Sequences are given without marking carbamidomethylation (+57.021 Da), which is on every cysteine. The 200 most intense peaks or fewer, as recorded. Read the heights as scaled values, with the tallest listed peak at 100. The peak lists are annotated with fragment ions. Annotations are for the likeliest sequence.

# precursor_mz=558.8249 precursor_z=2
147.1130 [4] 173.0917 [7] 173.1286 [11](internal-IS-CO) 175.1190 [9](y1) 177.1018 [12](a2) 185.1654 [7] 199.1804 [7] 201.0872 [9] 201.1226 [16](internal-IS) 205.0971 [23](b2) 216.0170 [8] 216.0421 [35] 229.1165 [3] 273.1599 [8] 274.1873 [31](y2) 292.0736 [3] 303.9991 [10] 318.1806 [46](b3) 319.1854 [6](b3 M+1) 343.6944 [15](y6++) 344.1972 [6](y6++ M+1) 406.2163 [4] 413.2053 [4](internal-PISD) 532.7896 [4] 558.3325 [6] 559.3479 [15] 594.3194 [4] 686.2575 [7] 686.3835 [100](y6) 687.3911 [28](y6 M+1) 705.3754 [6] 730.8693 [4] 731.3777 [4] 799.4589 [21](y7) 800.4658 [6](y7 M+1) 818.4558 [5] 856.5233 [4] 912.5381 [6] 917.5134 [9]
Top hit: GFILPISDVR - firm
PTMs: none
Molecular formula: C52H85N13O14
Intensity explained: 65%
Bond coverage: 5 of 9
Source protein: Monofunctional C1-tetrahydrofolate synthase, mitochondrial (MTHFD1L, Q0VCR7)
Residues: 923-932
Protein's organism: Bos taurus
Measured neutral mass: 1115.635 Da
Order not fixed by the main ion series: G1-F2, P5-D8

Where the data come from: Taxon: Bos taurus. Recorded for this sample: material: testes parenchyma. The enzyme used for digestion was trypsin. Spectra from Q Exactive, fragmentation method HCD.